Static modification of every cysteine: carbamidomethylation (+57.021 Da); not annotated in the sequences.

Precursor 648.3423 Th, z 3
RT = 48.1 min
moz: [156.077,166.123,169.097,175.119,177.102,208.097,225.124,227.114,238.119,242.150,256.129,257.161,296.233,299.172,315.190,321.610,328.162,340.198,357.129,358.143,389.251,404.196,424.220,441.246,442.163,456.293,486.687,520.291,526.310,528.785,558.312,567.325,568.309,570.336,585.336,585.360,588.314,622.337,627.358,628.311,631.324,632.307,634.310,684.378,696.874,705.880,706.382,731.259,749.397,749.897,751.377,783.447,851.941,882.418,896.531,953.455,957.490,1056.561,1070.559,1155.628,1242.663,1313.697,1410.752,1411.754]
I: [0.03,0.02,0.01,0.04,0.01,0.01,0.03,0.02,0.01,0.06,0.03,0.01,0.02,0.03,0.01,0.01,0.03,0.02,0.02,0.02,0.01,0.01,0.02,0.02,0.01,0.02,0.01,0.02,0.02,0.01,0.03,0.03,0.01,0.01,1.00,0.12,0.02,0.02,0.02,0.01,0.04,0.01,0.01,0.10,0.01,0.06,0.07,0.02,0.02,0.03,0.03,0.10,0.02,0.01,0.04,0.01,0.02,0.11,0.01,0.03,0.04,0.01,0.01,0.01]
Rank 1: LQGFSPASVCIVGTHTLR [99%]
PTMs: only the fixed ones | Elemental formula: C85H139N25O25S | Precursor mass error: -2.3 ppm | Explained intensity: 34% | Bond coverage: 15 of 17 | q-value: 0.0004 | Organism: Escherichia coli | Observed mass: 1942.005 Da | Order not shown by the fragments: L1-Q2, T16-L17
Fragment matches:
- 175.119: y1 +R
- 389.251: y3 +TL
- 526.310: y4 +H
- 627.358: y5 +T
- 684.378: y6 +G
- 783.447: y7 +V
- 896.531: y8 +I
- 1056.561: y9 +C
- 528.785: y9++
- 1155.628: y10 +V
- 1242.663: y11 +S
- 1313.697: y12 +A
- 1410.752: y13 +P
- 705.880: y13++
- 749.397: y14++ +S
- 242.150: b2 +LQ
- 299.172: b3 +G
- 696.874: y13-H2O++
- 225.124: b2-NH3
- 238.119: internal SPA-H2O
- 256.129: internal SPA
- 628.311: internal PASVCI
- 706.382: y13++ M+1
- 749.897: y14++ M+1
- 1411.754: y13 M+1

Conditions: The sample material stems from Escherichia coli. Proteins were cut into peptides with trypsin. Data acquired on Orbitrap Fusion Lumos.